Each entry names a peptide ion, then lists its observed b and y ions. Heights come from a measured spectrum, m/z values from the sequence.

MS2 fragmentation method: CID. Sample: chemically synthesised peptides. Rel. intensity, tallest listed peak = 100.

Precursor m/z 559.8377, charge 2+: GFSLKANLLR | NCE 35
175.119 14 y1
205.097 7 b2
288.203 43 y2
292.129 12 b3
357.735 14 y6++
359.698 2 b7++
401.287 31 y3
405.213 3 b4
414.277 29 y7++
416.240 5 b8++
457.793 100 y8++
472.782 73 b9++
515.330 2 y4
531.327 77 y9++
533.308 5 b5
586.367 1 y5
714.462 58 y6
718.388 15 b7
827.546 18 y7
831.472 35 b8
914.578 22 y8
944.556 33 b9

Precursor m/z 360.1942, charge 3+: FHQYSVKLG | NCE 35
159.113 3 y3++
189.123 3 y2
208.647 6 y4++
252.163 14 y5++
285.135 13 b2
288.632 10 b4++
317.218 33 y3
332.148 68 b5++
333.695 12 y6++
381.682 3 b6++
397.724 4 y7++
413.193 13 b3
416.287 100 y4
445.730 4 b7++
466.253 9 y8++
502.272 12 b8++
503.319 56 y5
576.257 12 b4
663.289 4 b5

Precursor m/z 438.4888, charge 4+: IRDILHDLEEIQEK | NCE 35
276.155 12 y2
323.674 3 y5++
388.195 39 y6++
404.214 100 y3
412.219 18 b10+++
449.914 36 b11+++
488.782 18 b8++
517.298 33 y4
535.614 3 b13+++
553.304 52 b9++
646.341 18 y5
674.367 18 b11++

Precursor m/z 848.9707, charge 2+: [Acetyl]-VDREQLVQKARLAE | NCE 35
413.214 5 b3
488.283 5 y4
514.317 3 y9++
542.257 5 b4
559.320 8 y5
569.814 2 b9++
605.333 3 b10++
642.867 2 y11++
670.315 8 b5
683.383 20 b11++
687.415 7 y6
720.918 100 y12++
739.926 5 b12++
775.444 28 b13++
778.431 4 y13++
783.400 10 b6
815.473 8 y7
882.468 16 b7
914.542 10 y8
1010.527 16 b8
1027.626 10 y9
1138.621 11 b9
1155.684 10 y10
1209.659 2 b10
1284.727 9 y11